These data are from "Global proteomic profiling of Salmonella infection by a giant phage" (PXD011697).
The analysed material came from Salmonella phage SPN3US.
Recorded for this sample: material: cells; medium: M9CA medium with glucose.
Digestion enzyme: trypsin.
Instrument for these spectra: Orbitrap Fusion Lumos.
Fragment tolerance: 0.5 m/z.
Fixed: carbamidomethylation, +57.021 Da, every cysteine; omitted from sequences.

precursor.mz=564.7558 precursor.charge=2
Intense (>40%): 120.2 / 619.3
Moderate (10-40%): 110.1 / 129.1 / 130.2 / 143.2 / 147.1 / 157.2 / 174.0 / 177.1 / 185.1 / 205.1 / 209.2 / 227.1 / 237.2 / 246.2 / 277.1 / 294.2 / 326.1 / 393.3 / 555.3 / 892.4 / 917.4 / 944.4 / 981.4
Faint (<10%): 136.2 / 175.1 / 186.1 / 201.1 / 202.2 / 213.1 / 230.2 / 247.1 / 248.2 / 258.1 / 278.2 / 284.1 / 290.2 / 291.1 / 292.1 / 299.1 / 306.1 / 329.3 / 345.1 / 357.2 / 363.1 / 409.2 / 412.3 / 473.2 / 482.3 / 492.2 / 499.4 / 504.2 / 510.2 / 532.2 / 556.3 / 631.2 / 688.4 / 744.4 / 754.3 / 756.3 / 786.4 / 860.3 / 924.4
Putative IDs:
#1 FGSW[Dioxidation]PEVM[Oxidation]K [0.85]
Monoisotopic mass: 1127.4957 Da
Precursor error: +1.2 ppm
Backbone bonds with an ion: 7 of 8
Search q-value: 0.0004
Order taken from the database: P5-E6
Interpreted peaks:
y1-H2O 129.1
y1 147.1
a2 177.1
b2 205.1
y2-NH3 277.1
b3 292.1
y2 294.2
y3 393.3
b4-H2O 492.2
y4-H2O 504.2
b4 510.2
precursor-H2O 2+ 555.3
y5 619.3
y7 924.4
y8 981.4